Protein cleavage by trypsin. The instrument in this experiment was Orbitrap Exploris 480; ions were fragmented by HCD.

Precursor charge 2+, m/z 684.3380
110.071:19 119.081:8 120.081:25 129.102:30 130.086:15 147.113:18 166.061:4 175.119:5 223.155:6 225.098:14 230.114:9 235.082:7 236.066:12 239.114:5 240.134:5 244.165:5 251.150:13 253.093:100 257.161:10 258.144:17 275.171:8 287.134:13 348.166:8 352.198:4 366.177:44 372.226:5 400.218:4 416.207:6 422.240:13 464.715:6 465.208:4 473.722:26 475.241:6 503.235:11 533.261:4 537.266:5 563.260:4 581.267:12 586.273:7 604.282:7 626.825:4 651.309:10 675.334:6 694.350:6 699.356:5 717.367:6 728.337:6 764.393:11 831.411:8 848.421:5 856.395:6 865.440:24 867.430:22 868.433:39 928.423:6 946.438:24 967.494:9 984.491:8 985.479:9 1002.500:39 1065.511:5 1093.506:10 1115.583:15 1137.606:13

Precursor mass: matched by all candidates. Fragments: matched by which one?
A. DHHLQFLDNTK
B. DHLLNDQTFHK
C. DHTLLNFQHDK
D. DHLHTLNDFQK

Answer: D
Per candidate, the matched b and y ions number 6 for A, 6 for B, 5 for C and 20 for D.

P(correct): 0.99
Fragment matches:
110.07: imm. H
120.08: imm. F
129.10: y1-H2O
130.09: y1-NH3
147.11: y1
223.16: int(HL-CO)
225.10: a2
235.08: b2-H2O
239.11: int(HT)
251.15: int(HL)
253.09: b2
257.16: y2-H2O
258.14: y2-NH3
275.17: y2
348.17: b3-H2O
352.20: int(LHT)
366.18: b3
416.21: b7++
422.24: y3
464.72: b8-H2O++
465.21: b8-NH3++
473.72: b8++
475.24: a4
503.24: b4
537.27: y4
586.27: b5-H2O
604.28: b5
626.83: y10++
651.31: y5
675.33: prec-H2O++
699.36: b6-H2O
717.37: b6
764.39: y6
831.41: b7
848.42: y7-NH3
865.44: y7
928.42: b8-H2O
946.44: b8
984.49: y8-H2O
985.48: y8-NH3
1002.50: y8
1065.51: a9
1093.51: b9
1115.58: y9